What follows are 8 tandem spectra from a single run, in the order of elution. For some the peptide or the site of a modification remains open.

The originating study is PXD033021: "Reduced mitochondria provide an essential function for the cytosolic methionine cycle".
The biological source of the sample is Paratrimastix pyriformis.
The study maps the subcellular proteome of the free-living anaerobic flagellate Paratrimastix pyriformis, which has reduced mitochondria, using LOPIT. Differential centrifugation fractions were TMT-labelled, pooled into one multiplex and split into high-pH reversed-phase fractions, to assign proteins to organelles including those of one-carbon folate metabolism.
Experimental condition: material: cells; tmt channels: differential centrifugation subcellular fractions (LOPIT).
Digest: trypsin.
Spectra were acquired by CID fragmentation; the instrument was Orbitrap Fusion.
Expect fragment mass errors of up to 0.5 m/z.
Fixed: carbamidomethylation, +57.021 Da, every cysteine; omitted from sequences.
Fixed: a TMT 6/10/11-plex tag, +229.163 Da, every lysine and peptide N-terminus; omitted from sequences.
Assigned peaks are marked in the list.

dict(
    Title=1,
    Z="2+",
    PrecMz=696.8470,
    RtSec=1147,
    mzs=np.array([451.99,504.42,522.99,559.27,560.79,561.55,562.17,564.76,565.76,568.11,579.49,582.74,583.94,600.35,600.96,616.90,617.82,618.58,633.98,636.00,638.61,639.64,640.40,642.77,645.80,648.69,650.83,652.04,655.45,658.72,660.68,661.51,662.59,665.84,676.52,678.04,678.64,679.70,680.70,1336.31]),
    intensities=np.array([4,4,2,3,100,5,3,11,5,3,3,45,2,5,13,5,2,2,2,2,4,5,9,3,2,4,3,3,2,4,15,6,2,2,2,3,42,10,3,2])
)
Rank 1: unknown

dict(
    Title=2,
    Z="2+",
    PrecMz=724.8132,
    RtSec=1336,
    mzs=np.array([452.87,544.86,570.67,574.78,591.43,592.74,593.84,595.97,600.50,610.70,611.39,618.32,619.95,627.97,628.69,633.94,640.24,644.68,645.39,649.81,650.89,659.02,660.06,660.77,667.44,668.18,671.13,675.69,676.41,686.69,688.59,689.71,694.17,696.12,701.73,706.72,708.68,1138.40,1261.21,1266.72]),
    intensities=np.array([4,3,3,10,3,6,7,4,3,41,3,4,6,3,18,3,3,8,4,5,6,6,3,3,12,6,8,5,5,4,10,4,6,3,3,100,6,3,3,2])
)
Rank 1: none found

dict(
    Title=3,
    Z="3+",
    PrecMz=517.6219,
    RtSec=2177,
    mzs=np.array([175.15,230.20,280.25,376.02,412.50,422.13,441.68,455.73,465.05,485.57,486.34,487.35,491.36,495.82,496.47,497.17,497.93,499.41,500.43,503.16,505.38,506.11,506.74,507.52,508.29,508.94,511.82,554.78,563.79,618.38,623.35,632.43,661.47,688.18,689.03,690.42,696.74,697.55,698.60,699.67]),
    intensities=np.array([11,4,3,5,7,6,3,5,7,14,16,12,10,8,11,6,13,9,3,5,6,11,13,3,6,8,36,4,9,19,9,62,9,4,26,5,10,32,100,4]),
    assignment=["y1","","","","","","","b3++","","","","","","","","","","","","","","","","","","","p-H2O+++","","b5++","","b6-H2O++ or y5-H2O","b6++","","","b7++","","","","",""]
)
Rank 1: KYCESHIR, probability 80%

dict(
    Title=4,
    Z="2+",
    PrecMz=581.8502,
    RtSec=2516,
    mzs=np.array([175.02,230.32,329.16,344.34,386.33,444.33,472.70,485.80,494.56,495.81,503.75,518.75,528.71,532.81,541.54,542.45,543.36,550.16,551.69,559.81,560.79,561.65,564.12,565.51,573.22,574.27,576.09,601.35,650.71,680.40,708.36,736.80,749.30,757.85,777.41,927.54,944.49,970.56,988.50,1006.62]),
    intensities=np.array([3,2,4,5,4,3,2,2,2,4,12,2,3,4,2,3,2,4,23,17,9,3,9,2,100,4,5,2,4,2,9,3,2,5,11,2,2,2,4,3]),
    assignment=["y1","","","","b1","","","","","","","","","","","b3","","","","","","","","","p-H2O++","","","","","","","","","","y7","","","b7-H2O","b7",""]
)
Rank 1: RGVIMTTR, probability 30%

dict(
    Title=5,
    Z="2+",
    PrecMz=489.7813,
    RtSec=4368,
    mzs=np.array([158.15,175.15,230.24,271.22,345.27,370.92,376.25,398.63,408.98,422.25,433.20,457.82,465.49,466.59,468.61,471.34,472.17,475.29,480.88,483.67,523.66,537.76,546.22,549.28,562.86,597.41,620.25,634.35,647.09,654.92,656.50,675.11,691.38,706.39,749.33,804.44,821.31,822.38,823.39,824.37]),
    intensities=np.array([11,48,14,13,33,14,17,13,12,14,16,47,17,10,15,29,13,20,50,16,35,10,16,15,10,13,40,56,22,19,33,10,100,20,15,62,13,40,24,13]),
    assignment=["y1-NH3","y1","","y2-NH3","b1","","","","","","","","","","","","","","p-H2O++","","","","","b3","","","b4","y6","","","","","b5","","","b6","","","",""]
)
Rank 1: DGFAALR, probability 80%

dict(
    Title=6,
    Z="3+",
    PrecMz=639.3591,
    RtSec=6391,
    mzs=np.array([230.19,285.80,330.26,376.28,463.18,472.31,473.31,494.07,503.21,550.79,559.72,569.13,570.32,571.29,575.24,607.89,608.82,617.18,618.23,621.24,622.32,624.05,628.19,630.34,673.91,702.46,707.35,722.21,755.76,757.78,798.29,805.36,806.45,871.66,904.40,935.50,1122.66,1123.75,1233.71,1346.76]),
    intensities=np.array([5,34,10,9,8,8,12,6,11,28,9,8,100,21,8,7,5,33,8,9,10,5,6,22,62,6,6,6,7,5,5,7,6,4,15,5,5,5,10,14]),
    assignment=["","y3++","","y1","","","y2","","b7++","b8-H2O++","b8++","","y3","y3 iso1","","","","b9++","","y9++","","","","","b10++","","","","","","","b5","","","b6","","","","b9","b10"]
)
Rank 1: MSNNEVTLDIPPK, probability 98%
Modifications: only the fixed ones; Precursor error: +3.4 ppm; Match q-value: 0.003; Protein match: T-complex protein 1 subunit alpha (PAPYR_5916, A0ABQ8UGI0)

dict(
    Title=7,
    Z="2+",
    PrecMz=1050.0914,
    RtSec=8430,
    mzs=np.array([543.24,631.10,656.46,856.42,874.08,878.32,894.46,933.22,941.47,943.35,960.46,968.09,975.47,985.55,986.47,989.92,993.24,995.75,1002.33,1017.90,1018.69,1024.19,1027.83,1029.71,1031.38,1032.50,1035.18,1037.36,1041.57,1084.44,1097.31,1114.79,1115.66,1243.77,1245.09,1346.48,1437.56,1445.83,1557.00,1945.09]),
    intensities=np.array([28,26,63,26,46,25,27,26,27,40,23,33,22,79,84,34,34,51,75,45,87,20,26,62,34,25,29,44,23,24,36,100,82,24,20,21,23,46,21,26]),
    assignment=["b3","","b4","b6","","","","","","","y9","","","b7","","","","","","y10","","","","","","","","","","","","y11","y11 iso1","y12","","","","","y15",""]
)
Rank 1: LAELTVEPGGCLGALTLR, probability 90%
Modifications: only the fixed ones; Precursor error: +1.1 ppm; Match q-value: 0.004; Protein match: F-box domain-containing protein (PAPYR_1864, A0ABQ8UUI8)

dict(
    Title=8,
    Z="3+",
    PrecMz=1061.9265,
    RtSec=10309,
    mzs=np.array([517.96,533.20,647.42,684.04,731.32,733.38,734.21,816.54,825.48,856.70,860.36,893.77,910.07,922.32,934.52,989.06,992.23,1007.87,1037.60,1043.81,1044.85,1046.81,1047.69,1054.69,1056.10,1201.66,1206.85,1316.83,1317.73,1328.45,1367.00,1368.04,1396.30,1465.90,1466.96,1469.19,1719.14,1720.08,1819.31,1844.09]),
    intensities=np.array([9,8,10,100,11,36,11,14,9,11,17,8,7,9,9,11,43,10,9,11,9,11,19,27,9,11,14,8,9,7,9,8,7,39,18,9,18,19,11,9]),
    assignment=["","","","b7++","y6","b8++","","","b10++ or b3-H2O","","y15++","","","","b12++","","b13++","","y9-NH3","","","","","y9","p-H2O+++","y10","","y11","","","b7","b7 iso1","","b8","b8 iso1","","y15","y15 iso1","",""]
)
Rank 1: KQQFNFDVPSAFDFPLLLTTLQR, probability 90%
Modifications: only the fixed ones; Precursor error: +1.3 ppm; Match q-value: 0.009; Protein match: uridine/cytidine kinase (PAPYR_9738, A0ABQ8UAA0)